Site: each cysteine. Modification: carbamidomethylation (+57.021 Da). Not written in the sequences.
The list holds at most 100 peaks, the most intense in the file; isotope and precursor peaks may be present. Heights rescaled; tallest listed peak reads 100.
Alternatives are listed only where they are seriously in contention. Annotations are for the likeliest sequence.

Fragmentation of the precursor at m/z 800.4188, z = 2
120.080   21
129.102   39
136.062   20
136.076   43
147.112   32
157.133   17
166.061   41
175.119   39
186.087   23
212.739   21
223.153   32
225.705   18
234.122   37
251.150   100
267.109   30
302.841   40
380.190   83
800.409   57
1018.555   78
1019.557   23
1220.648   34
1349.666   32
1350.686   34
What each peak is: y1 +R (175.119); y9 (1018.555); y11 +MA (1220.648); y12 +E (1349.666); b2 +LH (251.150); b3 +E (380.190); a2 (223.153); int HE (267.109); immonium F (120.080); y9 13C (1019.557)
Sequences that fit:
  LHEMAPSSLNFVVR [high, 90%]
Modified residues: none
Chemical formula: C71H114N20O20S
Theoretical neutral mass: 1598.8239 Da
Explained intensity: 53%
Bond coverage: 4 of 13
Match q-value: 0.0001
Source protein: Small-conductance mechanosensitive channel (PMI2038, B4F0Y1)
Position in protein: 223-236
Protein's organism: Proteus mirabilis
Residues the ladder does not order: L1-H2, M4-A5, P6-V13

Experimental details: Species listed for the study: Candida albicans and Proteus mirabilis HI4320. Sample conditions: strain: HI4320; medium: KBM cell culture medium; treatment: none (unconditioned medium); time: 5 h. Peptides were generated by digestion with trypsin. Instrument for these spectra: Q Exactive HF.